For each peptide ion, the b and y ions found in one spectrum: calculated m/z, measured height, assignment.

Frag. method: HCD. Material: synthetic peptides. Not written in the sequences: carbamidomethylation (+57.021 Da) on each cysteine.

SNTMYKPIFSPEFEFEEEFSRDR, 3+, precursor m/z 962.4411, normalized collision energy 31
175.119 18 y1+
202.082 14 b2+
303.130 35 b3+
434.170 14 b4+
597.234 6 b5+
607.775 2 y9++
680.347 2 y5+
745.831 4 y11++
858.879 8 y13++
902.395 6 y14++
935.466 4 b8+
975.929 10 y15++
1032.471 6 y16++
1080.997 100 y17++
1145.045 16 y18++
1226.576 10 y19++
1292.097 2 y20++
1343.586 2 y10+

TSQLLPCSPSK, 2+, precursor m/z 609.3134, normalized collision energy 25
189.087 2 b2+
317.146 12 b3+
331.198 3 y3+
338.160 5 y6++
418.230 3 y4+
430.230 22 b4+
515.273 7 y9++
543.314 17 b5+
675.313 100 y6+
788.397 29 y7+
901.481 20 y8+
1029.540 4 y9+

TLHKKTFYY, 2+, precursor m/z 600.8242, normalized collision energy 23
182.081 10 y1+
215.139 7 b2+
345.145 15 y2+
352.198 15 b3+
428.756 2 b7++
480.293 5 b4+
492.213 3 y3+
493.758 100 y7++
510.287 71 b8++
550.300 6 y8++
608.388 4 b5+
709.436 3 b6+
721.356 10 y5+
849.451 19 y6+
856.504 10 b7+
986.509 18 y7+
1019.567 4 b8+

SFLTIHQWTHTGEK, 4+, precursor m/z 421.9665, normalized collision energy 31
147.113 28 y1+
235.108 25 b2+
286.145 3 y5++
333.177 19 y3+
375.181 19 y9+++
412.876 17 y10+++
434.225 33 y4+
446.558 22 y11+++
484.253 19 y12+++
493.738 6 y8++
562.268 100 y9++
571.283 28 y5+
618.810 14 y10++
669.333 36 y11++
672.331 22 y6+
725.875 6 y12++
858.410 31 y7+
986.469 22 y8+
1123.528 8 y9+

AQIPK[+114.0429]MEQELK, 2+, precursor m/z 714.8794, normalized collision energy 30
147.113 5 y1+
200.103 80 b2+
260.197 5 y2+
313.187 8 b3+
389.239 1 y3+
510.263 1 y7++
517.298 3 y4+
558.790 100 y8++
615.332 18 y9++
646.341 4 y5+
777.381 8 y6+
1019.519 5 y7+
1116.572 84 y8+
1229.656 12 y9+

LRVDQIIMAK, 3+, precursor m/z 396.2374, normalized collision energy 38
147.113 55 y1+
218.150 62 y2+
242.648 4 b4++
270.192 17 b2+
349.190 32 y3+
369.261 5 b3+
462.274 20 y4+
484.288 100 b4+
612.346 51 b5+
725.430 3 b6+

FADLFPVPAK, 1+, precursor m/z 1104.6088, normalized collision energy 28
147.113 5 y1+
218.150 3 y2+
219.113 1 b2+
315.203 98 y3+
334.140 22 b3+
414.271 2 y4+
447.224 25 b4+
511.324 100 y5+
594.292 33 b5+
658.392 16 y6+
691.345 17 b6+
771.476 14 y7+
790.413 18 b7+
886.503 5 y8+
887.466 1 b8+
958.503 3 b9+

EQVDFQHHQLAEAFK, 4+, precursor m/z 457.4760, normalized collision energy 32
147.113 84 y1+
183.113 35 y3++
258.108 14 b2+
294.181 75 y2+
360.858 4 y9+++
365.218 61 y3+
445.214 4 b11+++
452.567 38 y11+++
472.253 36 y8++
488.229 11 b12+++
490.909 90 y12+++
494.261 55 y4+
511.228 2 b8++
523.932 31 y13+++
540.783 80 y9++
565.298 91 y5+
575.257 8 b9++
604.812 15 y10++
667.318 4 b11++
678.346 76 y11++
735.860 100 y12++
806.441 25 y7+
943.500 30 y8+
1080.558 9 y9+

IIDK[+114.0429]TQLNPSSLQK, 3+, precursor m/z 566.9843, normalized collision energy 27
147.113 5 y1+
227.175 23 b2+
275.171 4 y2+
330.190 23 y6++
342.202 4 b3+
343.198 2 b5++
387.211 3 y7++
388.255 3 y3+
407.227 2 b6++
463.769 2 b7++
475.287 6 y4+
520.790 2 b8++
562.320 7 y5+
584.340 2 b4+
656.349 1 b11++
659.372 100 y6+
679.375 7 y11++
685.388 3 b5+
736.889 43 y12++
773.415 32 y7+
793.431 18 y13++
813.446 12 b6+
886.499 13 y8+
926.531 7 b7+
1014.558 7 y9+
1040.573 3 b8+
1115.605 12 y10+

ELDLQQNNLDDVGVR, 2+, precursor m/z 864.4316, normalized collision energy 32
175.119 27 y1+
243.134 10 b2+
274.187 7 y2+
331.209 64 y3+
358.161 64 b3+
430.277 68 y4+
471.245 11 b4+
545.304 46 y5+
565.283 1 y10++
599.304 8 b5+
629.313 3 y11++
660.331 51 y6+
727.362 3 b6+
773.415 32 y7+
887.458 44 y8+
955.448 1 b8+
1001.501 93 y9+
1068.532 2 b9+
1129.560 100 y10+
1257.618 49 y11+
1370.702 13 y12+
1485.729 14 y13+

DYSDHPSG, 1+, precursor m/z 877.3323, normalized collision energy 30
260.124 39 y3+
279.098 9 b2+
397.183 17 y4+
481.157 4 b4+
512.210 6 y5+
599.242 8 y6+
618.215 100 b5+
715.268 9 b6+
762.305 18 y7+
802.300 5 b7+